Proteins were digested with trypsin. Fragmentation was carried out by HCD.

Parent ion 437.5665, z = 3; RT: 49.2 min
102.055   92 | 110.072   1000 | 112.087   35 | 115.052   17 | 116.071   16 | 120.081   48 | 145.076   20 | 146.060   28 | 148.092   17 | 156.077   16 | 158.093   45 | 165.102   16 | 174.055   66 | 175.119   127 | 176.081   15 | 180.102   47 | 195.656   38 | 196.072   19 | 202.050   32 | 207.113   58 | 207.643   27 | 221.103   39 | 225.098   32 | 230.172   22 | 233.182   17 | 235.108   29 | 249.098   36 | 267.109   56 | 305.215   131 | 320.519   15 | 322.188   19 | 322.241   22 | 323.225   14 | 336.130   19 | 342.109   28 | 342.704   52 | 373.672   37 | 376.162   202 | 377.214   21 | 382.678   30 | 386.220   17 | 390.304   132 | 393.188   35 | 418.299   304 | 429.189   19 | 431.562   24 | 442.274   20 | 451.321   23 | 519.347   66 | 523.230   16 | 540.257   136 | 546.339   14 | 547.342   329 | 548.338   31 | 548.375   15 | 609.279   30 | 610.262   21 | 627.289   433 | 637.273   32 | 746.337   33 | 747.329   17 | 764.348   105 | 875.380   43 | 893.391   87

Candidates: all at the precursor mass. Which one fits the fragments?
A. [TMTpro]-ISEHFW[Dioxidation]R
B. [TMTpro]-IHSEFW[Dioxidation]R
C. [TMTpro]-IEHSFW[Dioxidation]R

[TMTpro]-IEHSFW[Dioxidation]R, option C.

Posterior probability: 0.90
Fragment ions:
102.055 Imm-E
110.072 Imm-H
112.087 Imm-R-NH3
120.081 Imm-F
158.093 y1-NH3
175.119 y1
207.113 internal-SF-CO
225.098 internal-HS
235.108 internal-SF
249.098 internal-EH-H2O
267.109 internal-EH
305.215 tag ion
342.704 b3++
373.672 y5-H2O++
376.162 y2-NH3
377.214 b4-H2O++
382.678 y5++
386.220 b4++
390.304 a1
393.188 y2
418.299 b1
431.562 prec-H2O+++
519.347 a2
523.230 y3-NH3
540.257 y3
547.342 b2
609.279 y4-H2O
610.262 y4-NH3
627.289 y4
746.337 y5-H2O
764.348 y5
875.380 y6-H2O
893.391 y6